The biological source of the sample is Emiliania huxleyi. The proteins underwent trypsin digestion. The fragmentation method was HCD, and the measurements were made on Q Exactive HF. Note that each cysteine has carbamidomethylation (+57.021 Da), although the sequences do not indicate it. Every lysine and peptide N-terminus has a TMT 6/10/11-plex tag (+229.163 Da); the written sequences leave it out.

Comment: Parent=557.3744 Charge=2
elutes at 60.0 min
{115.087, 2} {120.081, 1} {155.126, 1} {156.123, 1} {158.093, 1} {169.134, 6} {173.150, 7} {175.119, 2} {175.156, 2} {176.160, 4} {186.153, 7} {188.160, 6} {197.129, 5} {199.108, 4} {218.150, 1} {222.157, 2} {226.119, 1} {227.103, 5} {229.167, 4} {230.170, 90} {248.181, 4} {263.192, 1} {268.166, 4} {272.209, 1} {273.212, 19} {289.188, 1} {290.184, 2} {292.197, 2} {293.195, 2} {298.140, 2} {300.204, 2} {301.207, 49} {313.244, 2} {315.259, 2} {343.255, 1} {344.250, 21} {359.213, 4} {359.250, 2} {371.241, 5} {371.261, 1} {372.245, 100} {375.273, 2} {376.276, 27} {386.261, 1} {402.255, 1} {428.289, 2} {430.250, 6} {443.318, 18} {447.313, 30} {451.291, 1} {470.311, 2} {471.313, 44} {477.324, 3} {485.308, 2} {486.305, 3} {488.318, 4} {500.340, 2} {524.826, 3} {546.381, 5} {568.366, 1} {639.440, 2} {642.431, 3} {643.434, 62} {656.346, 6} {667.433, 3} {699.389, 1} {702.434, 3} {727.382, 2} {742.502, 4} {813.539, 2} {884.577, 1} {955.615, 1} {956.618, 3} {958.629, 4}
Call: AAVPVAK [high]
Chemical formula: C46[13C]8H94N10[15N]2O12 | Monoisotopic mass: 1112.7323 Da | Intensity explained: 78% | Bond coverage: 6 of 6 | Measured neutral mass: 1112.734 Da | Residues the ladder does not order: none
Peaks accounted for: {"int(VP-CO)": 169.13, "int(VP)": 197.13, "cleaved tag": 230.17, "int(AVP)": 268.17, "a_1": 273.21, "b_1": 301.21, "a_2": 344.25, "y_1-NH3": 359.25, "b_2": 372.25, "y_1": 376.28, "a_3": 443.32, "y_2": 447.31, "b_3": 471.31, "y_3": 546.38, "b_4": 568.37, "a_5": 639.44, "y_4": 643.43, "b_5": 667.43, "y_5": 742.50, "y_6": 813.54}